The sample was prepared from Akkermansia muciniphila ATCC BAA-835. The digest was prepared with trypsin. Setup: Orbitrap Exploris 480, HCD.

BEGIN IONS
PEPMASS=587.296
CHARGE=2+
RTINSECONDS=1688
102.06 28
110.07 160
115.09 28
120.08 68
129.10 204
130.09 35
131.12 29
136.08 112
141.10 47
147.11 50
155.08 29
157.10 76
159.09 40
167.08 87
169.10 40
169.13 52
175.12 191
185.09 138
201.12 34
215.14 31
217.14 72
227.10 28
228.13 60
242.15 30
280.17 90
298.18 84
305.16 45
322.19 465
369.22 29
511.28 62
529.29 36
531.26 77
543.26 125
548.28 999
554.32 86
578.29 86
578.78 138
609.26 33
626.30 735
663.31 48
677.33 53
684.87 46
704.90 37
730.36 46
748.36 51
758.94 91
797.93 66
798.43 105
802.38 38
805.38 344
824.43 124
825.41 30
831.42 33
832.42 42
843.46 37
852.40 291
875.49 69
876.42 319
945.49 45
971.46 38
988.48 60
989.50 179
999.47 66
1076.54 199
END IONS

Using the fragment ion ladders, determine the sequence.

Precursor at m/z 587.296 and 2+, hence neutral mass 1172.577 Da.

y series, read from the C-terminus, beginning at water plus a proton (19.018):
y1 175.12: +156.10 = R
y2 322.19: +147.07 = F
y4 548.28: +226.09 = possibly E + P (order not shown)
y5 677.33: +129.05 = E
y6 748.36: +71.03 = A
y7 805.38: +57.02 = G
y8 876.42: +71.04 = A
y9 989.50: +113.08 = L/I
y10 1076.54: +87.04 = S
From the final y ion to the full peptide (MH+): 97.04 = P

b-ion ladder, read starting at the N-terminus, from a single proton (1.007):
b2 185.09: +184.08 = possibly P + S (order not shown)
b3 298.18: +113.09 = L/I
b4 369.22: +71.04 = A
b ion 999.47: +630.25 = a gap that this step does not resolve
Between the last b ion and the whole peptide (MH+ - H2O): 156.10 = R

Reading, N- to C-terminus: PSLAGAE(226.09 Da)FR (unresolved stretches are given as masses). I and L are not distinguished.

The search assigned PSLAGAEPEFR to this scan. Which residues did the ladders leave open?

226.09 = PE (calculated 226.095)
Its calculated mass is 1172.583 Da, and the precursor gives 1172.577.

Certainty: confident
What each peak is:
* 175.12 = y1 +R
* 322.19 = y2 +F
* 548.28 = y4 +PE
* 677.33 = y5 +E
* 748.36 = y6 +A
* 805.38 = y7 +G
* 876.42 = y8 +A
* 989.50 = y9 +L
* 1076.54 = y10 +S
* 185.09 = b2 +PS
* 298.18 = b3 +L
* 369.22 = b4 +A
* 999.47 = b10
* 305.16 = y2-NH3
* 531.26 = y4-NH3
* 167.08 = b2-H2O
* 280.17 = b3-H2O
* 157.10 = a2
* 578.29 = precursor-H2O++
* 201.12 = int SL
* 227.10 = int EP
* 242.15 = int LAG
* 102.06 = immonium E
* 120.08 = immonium F